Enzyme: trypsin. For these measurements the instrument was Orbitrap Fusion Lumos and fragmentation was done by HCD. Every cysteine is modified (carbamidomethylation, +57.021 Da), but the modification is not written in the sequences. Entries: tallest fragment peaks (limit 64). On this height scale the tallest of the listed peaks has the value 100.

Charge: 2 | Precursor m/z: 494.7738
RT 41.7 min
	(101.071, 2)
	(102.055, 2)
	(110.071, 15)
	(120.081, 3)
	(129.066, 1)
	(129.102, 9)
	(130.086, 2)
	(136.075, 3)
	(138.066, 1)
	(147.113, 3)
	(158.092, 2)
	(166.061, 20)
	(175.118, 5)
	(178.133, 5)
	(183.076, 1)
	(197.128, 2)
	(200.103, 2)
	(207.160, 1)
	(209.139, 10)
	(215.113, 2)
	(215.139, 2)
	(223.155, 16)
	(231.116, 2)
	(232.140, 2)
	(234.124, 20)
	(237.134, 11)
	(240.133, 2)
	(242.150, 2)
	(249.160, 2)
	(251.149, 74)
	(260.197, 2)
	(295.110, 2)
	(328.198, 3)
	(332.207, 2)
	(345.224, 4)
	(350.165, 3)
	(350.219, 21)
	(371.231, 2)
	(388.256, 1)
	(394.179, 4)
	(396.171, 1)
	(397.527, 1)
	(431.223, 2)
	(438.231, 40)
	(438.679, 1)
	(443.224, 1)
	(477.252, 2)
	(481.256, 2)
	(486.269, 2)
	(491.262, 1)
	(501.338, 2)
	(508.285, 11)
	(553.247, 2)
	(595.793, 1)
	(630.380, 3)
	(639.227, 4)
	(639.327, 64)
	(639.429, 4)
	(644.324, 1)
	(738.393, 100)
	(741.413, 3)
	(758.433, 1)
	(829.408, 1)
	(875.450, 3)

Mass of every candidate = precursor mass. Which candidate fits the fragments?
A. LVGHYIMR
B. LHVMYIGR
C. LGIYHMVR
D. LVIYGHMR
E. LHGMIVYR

B. Matched b and y ions per candidate: 3 for A, 12 for B, 3 for C, 4 for D and 5 for E.

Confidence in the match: 99%
Explained peaks: 175.118 y1; 232.140 y2; 345.224 y3; 508.285 y4; 639.327 y5; 738.393 y6; 875.450 y7; 438.231 y7²⁺; 251.149 b2; 350.219 b3; 481.256 b4; 644.324 b5; 158.092 y1-NH3; 215.113 y2-NH3; 328.198 y3-NH3; 491.262 y4-NH3; 332.207 b3-H2O; 223.155 a2; 209.139 internal HV-CO; 231.116 internal VM; 237.134 internal HV; 295.110 internal MY; 394.179 internal VMY; 110.071 imm. H; 136.075 imm. Y